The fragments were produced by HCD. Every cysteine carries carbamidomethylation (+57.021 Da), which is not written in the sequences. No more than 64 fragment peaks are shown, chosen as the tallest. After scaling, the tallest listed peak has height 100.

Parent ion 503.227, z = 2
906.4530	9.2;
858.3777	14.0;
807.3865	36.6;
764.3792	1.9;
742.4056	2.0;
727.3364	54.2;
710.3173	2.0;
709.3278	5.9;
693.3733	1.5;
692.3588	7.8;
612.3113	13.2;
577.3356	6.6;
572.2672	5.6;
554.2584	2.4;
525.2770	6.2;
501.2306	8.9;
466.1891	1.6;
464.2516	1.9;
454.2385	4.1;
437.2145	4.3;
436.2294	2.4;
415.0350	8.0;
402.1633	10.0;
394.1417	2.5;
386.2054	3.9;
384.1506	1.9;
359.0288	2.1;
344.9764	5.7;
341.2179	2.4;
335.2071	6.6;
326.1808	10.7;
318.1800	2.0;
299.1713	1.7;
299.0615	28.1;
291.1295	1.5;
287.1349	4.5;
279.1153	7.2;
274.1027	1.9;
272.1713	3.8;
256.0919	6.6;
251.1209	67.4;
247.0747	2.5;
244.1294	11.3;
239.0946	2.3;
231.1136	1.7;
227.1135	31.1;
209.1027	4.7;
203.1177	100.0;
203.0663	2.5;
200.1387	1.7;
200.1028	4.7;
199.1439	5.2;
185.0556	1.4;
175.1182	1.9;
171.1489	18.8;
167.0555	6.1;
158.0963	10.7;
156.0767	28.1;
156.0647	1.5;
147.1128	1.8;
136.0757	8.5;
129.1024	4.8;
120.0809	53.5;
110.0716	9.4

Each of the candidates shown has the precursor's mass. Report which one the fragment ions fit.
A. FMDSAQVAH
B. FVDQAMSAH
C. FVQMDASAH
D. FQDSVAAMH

The answer is A. The b and y ions that match come to 10 for A, 3 for B, 3 for C and 2 for D.

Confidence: 99%
Identified fragments:
110.0716	H immonium
120.0809	F immonium
156.0767	y1
185.0556	int(DS-18)
200.1028	int(AQ)
203.0663	int(DS)
209.1027	y2-18
227.1135	y2
247.0747	int(MD)
251.1209	a2
256.0919	int(DSA-18)
274.1027	int(DSA)
279.1153	b2
287.1349	int(SAQ)
299.1713	int(AQV)
326.1808	y3
386.2054	int(SAQV)
394.1417	b3
402.1633	int(DSAQ)
436.2294	y4-18
437.2145	y4-17
454.2385	y4
525.2770	y5
612.3113	y6
709.3278	y7-18
710.3173	y7-17
727.3364	y7
858.3777	y8